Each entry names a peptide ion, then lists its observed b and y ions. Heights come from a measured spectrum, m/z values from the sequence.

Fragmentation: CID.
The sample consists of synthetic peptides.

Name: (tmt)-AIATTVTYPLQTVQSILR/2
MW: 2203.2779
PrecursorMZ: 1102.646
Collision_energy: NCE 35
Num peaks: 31
414.291 170 b2
485.328 220 b3
488.319 40 y4
586.376 210 b4
616.378 40 y5
659.380 30 y11++
687.424 260 b5
715.446 40 y6
759.438 80 y13++
786.492 340 b6
816.494 160 y7
860.486 10 y15++
887.540 350 b7
944.552 80 y8
1050.603 140 b8
1057.636 60 y9
1147.656 10 b9
1154.689 999 y10
1260.740 40 b10
1317.753 360 y11
1388.799 50 b11
1418.800 749 y12
1489.846 30 b12
1517.869 300 y13
1588.915 20 b13
1618.916 220 y14
1716.973 20 b14
1719.964 230 y15
1791.001 240 y16
1804.005 10 b15
1904.085 90 y17

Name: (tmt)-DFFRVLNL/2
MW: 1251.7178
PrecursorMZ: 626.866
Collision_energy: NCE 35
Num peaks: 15
246.145 10 y2
345.197 100 b1
398.221 70 b4++
447.755 669 b5++
454.771 10 y7++
492.266 50 b2
504.297 879 b6++
561.319 999 b7++
614.398 10 y5
639.334 20 b3
761.467 40 y6
795.435 30 b4
894.503 40 b5
908.535 120 y7
1007.588 10 b6

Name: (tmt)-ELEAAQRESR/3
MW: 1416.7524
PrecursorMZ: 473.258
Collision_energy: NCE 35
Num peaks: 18
175.119 130 y1
262.151 559 y2
274.151 20 y4++
338.180 30 y5++
359.213 200 b1
373.699 60 y6++
391.194 90 y3
409.217 579 y7++
514.290 260 b7++
530.281 230 y9++
547.295 40 y4
578.812 999 b8++
601.339 569 b3
622.328 280 b9++
672.377 210 b4
675.353 10 y5
743.414 70 b5
871.472 20 b6

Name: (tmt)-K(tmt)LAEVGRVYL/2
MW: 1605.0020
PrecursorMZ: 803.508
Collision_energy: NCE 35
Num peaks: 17
295.165 20 y2
500.334 110 b5++
528.845 70 b6++
550.335 20 y4
587.428 330 b1
607.356 999 y5
656.429 350 b8++
700.512 130 b2
706.425 699 y6
737.961 559 b9++
771.549 260 b3
835.467 80 y7
900.592 669 b4
906.504 170 y8
999.660 110 b5
1019.588 330 y9
1056.682 60 b6

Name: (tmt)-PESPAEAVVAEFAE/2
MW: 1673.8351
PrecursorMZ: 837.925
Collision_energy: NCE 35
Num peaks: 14
366.166 50 y3
456.266 30 b2
495.209 30 y4
543.298 20 b3
566.246 60 y5
665.314 60 y6
711.387 10 b5
764.383 999 y7
911.467 30 b7
1010.536 140 b8
1109.604 170 b9
1132.552 20 y11
1180.641 70 b10
1309.684 120 b11

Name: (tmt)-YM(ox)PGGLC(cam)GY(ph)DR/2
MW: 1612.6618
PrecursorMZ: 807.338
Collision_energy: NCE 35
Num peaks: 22
393.234 440 b1
432.160 40 y6++
460.670 30 y7++
489.181 290 y8++
533.176 20 y3
540.269 599 b2
590.197 100 y4
611.225 60 y10++
637.322 50 b3
694.343 110 b4
750.228 300 y5
751.365 180 b5
863.312 90 y6
864.449 160 b6
920.333 150 y7
977.355 180 y8
1024.479 110 b7
1074.407 999 y9
1081.501 40 b8
1221.443 90 y10
1324.531 30 b9
1439.557 280 b10

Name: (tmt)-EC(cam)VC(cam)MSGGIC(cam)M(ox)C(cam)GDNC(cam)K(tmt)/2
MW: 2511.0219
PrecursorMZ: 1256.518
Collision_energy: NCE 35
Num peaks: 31
376.276 61 y1
519.243 102 b2
536.306 102 y2
618.312 163 b3
650.349 999 y3
765.376 61 y4
778.343 184 b4
822.398 143 y5
909.383 265 b5
982.428 143 y6
996.415 265 b6
997.400 61 y15++
1053.437 122 b7
1077.415 41 y16++
1110.458 184 b8
1129.464 82 y7
1223.542 979 b9
1289.494 163 y8
1383.573 163 b10
1402.578 41 y9
1459.600 82 y10
1516.621 184 y11
1530.608 41 b11
1603.653 143 y12
1690.639 61 b12
1734.694 82 y13
1747.660 41 b13
1862.687 530 b14
1894.725 102 y14
1976.730 41 b15
1993.793 41 y15

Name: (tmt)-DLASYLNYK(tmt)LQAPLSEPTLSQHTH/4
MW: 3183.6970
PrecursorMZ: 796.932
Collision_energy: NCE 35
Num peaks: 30
460.733 100 y8++
515.927 10 y14+++
609.274 40 y5
616.350 20 b4
673.839 110 y12++
709.357 30 y13++
722.358 30 y6
727.062 10 y17+++
763.935 100 b9++
765.076 110 y18+++
779.414 60 b5
820.477 80 b10++
823.406 30 y7
884.506 270 b11++
886.136 50 y21+++
892.498 30 b6
920.458 999 y8
947.510 10 y23+++
976.867 20 b22+++
1006.541 20 b7
1010.550 50 b23+++
1025.093 50 b14++
1049.501 20 y9
1068.609 40 b15++
1090.089 10 y17++
1133.130 220 b16++
1136.533 40 y10
1147.111 10 y18++
1328.700 10 y21++
1346.670 60 y12

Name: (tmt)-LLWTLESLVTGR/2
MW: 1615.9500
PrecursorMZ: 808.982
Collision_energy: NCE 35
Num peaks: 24
316.690 27 y6++
333.188 54 y3
343.254 594 b1
381.211 13 y7++
432.257 135 y4
456.338 878 b2
488.277 54 y9++
545.341 95 y5
581.317 54 y10++
632.373 797 y6
642.418 446 b3
743.465 999 b4
761.415 500 y7
856.549 230 b5
874.499 351 y8
975.547 851 y9
985.592 567 b6
1072.624 189 b7
1161.626 904 y10
1185.708 203 b8
1274.710 797 y11
1284.776 162 b9
1385.824 40 b10
1442.846 27 b11

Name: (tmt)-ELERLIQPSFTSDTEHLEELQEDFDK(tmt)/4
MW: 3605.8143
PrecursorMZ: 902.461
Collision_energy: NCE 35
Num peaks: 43
376.276 400 y1
377.203 67 y4++
491.303 233 y2
492.308 67 b6++
556.337 133 b7++
601.339 33 b3
638.371 433 y3
648.380 67 b9++
705.030 533 b16+++
721.914 100 b10++
742.725 433 b17+++
753.398 666 y4
771.364 33 y17+++
772.438 67 b11++
815.954 33 b12++
816.409 166 y11++
870.525 233 b5
873.467 400 b13++
875.412 67 y20+++
880.931 233 y12++
882.441 699 y5
923.991 67 b14++
931.454 166 y13++
983.609 33 b6
988.512 566 b15++
988.968 699 y14++
990.491 999 b23+++
1002.835 67 y23+++
1010.499 533 y6
1045.849 33 y24+++
1057.042 300 b16++
1083.544 100 y25+++
1111.667 100 b7
1113.584 133 b17++
1123.583 366 y7
1178.105 100 b18++
1242.626 100 b19++
1248.584 67 y19++
1252.626 200 y8
1299.168 100 b20++
1363.198 67 b21++
1381.668 266 y9
1494.753 67 y10

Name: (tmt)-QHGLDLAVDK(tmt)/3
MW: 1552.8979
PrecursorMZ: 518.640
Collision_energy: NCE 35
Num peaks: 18
276.658 20 b3++
333.200 30 b4++
376.276 100 y1
390.714 370 b5++
447.256 490 b6++
482.774 999 b7++
491.303 360 y2
495.288 20 b2
532.309 150 b8++
552.309 10 b3
589.822 80 b9++
590.371 430 y3
661.408 140 y4
665.393 10 b4
774.492 30 y5
780.420 20 b5
889.519 10 y6
964.541 10 b7

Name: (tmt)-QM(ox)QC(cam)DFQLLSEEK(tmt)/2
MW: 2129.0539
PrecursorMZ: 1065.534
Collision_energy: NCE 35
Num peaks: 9
376.276 166 y1
505.318 333 y2
721.393 666 y4
834.477 333 y5
908.380 500 b5
947.561 333 y6
1222.688 999 y8
1409.675 166 b9
1625.750 166 b11

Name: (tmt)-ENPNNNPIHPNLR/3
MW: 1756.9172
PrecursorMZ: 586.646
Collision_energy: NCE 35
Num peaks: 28
175.119 20 y1
288.203 20 y2
318.682 250 y5++
359.213 50 b1
375.224 20 y6++
402.246 30 y3
423.751 440 y7++
473.256 430 b2
480.772 40 y8++
499.299 999 y4
537.794 70 y9++
570.308 30 b3
594.815 10 y10++
630.320 430 b9++
636.358 939 y5
643.342 50 y11++
678.847 20 b10++
684.351 200 b4
700.363 30 y12++
735.868 50 b11++
749.442 140 y6
792.410 110 b12++
798.394 180 b5
846.494 529 y7
912.437 390 b6
960.537 50 y8
1074.580 20 y9
1122.574 150 b8